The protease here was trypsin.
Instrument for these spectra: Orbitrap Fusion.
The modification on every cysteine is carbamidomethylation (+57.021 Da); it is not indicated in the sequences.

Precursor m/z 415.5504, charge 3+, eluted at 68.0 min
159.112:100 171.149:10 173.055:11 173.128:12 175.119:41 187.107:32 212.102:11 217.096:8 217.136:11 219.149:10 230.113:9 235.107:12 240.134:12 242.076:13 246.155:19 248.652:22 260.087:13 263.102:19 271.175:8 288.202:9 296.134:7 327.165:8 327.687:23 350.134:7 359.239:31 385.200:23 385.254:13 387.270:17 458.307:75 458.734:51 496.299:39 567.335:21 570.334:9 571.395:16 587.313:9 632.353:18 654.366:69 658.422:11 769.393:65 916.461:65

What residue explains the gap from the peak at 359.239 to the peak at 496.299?
The gap is 137.060, which matches histidine (H), residue mass 137.059.

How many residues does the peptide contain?
A total of 12 residues.

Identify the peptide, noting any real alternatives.
1. AASVFDSAHLAR - 0.99

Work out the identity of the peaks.
159.112 = internal SV-CO, 175.119 = y1, 187.107 = internal SV, 212.102 = b3-H2O, 230.113 = b3, 235.107 = internal FD-CO, 246.155 = y2, 248.652 = y4(2+), 263.102 = internal FD, 296.134 = internal SAH, 327.687 = y6(2+), 350.134 = internal FDS, 359.239 = y3, 385.200 = y7(2+), 458.734 = y8(2+), 496.299 = y4, 567.335 = y5, 654.366 = y6, 769.393 = y7, 916.461 = y8

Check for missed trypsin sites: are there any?
There are none.

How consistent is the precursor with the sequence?
The m/z calculates to 415.5509, so the error is -1.3 ppm.